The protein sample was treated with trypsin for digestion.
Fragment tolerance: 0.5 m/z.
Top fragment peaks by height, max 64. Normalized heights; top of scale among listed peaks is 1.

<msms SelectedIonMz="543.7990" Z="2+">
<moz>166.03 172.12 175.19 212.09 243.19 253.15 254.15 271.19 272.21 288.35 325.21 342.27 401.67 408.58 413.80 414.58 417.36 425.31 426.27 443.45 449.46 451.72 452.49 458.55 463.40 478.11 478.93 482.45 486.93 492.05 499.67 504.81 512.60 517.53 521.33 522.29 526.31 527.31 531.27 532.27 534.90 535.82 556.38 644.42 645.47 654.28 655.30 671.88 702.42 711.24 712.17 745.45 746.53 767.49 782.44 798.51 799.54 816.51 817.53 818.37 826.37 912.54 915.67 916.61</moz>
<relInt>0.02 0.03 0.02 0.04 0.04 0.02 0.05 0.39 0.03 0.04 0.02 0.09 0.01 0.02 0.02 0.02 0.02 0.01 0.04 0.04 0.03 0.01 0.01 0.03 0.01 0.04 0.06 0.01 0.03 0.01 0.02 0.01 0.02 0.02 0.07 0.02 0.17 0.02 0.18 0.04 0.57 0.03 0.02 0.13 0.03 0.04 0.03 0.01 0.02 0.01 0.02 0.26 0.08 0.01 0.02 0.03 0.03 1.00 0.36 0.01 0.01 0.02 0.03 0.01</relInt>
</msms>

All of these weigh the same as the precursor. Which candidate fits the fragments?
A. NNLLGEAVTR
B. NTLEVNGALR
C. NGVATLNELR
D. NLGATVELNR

It's C: NGVATLNELR.

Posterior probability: 99%
Peak annotations: 172.12 = b2 | 243.19 = a3 | 254.15 = b3-NH3 | 271.19 = b3 | 288.35 = y2 | 342.27 = b4 | 417.36 = y3 | 426.27 = b5-NH3 | 486.93 = y9^2 | 531.27 = y4 | 532.27 = y4 isotope | 534.90 = p-H2O^2 | 556.38 = b6 | 644.42 = y5 | 645.47 = y5 isotope | 745.45 = y6 | 746.53 = y6 isotope | 782.44 = b8-NH3 | 798.51 = y7-H2O | 816.51 = y7 | 817.53 = y7 isotope | 915.67 = y8 | 916.61 = y8 isotope